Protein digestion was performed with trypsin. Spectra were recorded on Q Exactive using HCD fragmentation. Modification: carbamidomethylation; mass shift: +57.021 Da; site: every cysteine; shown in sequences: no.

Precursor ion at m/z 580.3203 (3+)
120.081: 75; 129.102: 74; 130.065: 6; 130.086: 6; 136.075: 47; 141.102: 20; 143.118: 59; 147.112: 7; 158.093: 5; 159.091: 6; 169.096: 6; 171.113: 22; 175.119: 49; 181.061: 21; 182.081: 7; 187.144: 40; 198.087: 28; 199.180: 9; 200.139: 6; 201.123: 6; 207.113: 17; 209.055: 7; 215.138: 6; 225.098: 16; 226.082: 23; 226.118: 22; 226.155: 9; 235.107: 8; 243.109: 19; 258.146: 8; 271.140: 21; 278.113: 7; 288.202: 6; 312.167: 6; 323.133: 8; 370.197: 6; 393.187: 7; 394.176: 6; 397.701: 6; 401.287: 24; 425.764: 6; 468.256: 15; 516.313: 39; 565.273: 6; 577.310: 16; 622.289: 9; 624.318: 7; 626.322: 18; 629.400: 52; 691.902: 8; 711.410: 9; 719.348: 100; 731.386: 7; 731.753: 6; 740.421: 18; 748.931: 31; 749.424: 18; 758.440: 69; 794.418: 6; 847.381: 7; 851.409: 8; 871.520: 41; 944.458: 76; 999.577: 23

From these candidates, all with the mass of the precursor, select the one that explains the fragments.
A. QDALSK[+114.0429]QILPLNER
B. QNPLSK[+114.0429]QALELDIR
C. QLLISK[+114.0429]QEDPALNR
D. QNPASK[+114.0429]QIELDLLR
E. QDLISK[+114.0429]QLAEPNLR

D

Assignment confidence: 99%
Peak labels:
y(1)-NH3	158.09
y(1)	175.12
b(2)-H2O	225.10
b(2)-NH3	226.08
b(2)	243.11
y(2)	288.20
a(3)	312.17
b(3)-NH3	323.13
b(4)-H2O	393.19
b(4)-NH3	394.18
y(3)	401.29
y(4)	516.31
internal PASK[+114.0429]Q	626.32
y(5)	629.40
y(6)-H2O	740.42
y(12)^2	748.93
y(6)	758.44
b(7)-NH3	851.41
y(7)	871.52
y(8)	999.58